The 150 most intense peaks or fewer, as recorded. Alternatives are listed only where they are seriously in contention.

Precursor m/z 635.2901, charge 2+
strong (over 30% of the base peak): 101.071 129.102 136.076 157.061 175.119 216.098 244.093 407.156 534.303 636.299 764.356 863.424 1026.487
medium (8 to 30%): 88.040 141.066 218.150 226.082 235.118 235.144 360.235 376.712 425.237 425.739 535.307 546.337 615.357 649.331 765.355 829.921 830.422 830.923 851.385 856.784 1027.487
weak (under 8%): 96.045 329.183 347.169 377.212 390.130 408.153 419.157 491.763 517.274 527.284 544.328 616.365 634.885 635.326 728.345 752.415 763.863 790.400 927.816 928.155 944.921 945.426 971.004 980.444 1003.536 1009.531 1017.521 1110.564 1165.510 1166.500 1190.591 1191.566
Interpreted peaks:
- 88.040: immonium D
- 136.076: immonium Y
- 175.119: y1
- 216.098: a2
- 226.082: b2-H2O
- 244.093: b2
- 390.130: b3-NH3
- 407.156: b3
- 517.274: y4-NH3
- 534.303: y4
- 535.307: y4 isotope
- 649.331: y5
- 764.356: y6
- 765.355: y6 isotope
- 863.424: y7
- 1026.487: y8
- 1027.487: y8 isotope
Best match: NEYVDDPVYR
How sure: confident
Mods: none
Elemental formula: C56H80N14O20
Intensity explained: 50%
Protein: Lysine-specific demethylase 4C (Kdm4c, Q8VCD7)
Protein positions: 1030-1039
Precursor neutral mass: 1268.566 Da

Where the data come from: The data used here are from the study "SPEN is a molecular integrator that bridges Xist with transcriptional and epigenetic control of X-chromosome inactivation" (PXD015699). Sample from Mus musculus. Proteins were cut into peptides with trypsin. Run on Q Exactive HF-X, fragmented with HCD.